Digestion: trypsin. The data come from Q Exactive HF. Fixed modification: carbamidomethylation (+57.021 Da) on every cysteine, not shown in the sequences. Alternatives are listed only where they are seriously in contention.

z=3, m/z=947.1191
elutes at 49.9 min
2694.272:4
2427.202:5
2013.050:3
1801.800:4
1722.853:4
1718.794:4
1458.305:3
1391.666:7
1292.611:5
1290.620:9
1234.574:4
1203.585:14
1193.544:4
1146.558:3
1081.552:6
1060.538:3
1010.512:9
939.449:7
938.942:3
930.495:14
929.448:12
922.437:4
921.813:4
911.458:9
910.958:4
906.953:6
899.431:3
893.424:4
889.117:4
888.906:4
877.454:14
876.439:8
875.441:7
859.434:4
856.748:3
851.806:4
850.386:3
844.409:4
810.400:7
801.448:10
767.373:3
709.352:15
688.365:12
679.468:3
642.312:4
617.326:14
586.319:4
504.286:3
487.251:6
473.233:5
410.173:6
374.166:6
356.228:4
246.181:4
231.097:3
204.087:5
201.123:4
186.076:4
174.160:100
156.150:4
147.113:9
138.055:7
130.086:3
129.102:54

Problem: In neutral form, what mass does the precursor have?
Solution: 2838.335 Da, i.e. (m/z − 1.00728) × 3.

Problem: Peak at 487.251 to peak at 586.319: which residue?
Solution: The peaks are 99.068 apart, matching valine (V) with residue mass 99.068.

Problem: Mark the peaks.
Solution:
ion	m/z
y1	147.113
y2	246.181
y5	617.326
y6	688.365
y7	801.448
y8	930.495
y10	1146.558
y11	1203.585
y12	1290.620
y13	1391.666
b2	201.123
b6	487.251
b7	586.319
b9	844.409
y1-H2O	129.102
y1-NH3	130.086
y3-H2O	356.228
y17-NH3++	888.906
y18-H2O++	938.942
y18-H2O++ 13C	939.449

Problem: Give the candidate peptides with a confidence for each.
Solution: {"ISGSAAVEETTATTETSGSEELANEQVK": "99%"}

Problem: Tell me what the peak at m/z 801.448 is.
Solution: m/z 801.448: y7, the last 7 residues (LANEQVK), charge 1+.

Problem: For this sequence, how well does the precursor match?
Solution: m/z (calc) = 947.1158; error = +3.5 ppm.

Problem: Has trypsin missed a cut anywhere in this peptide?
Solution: No.

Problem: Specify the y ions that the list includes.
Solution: y1, y2, y5, y6, y7, y8, y10, y11, y12 and y13.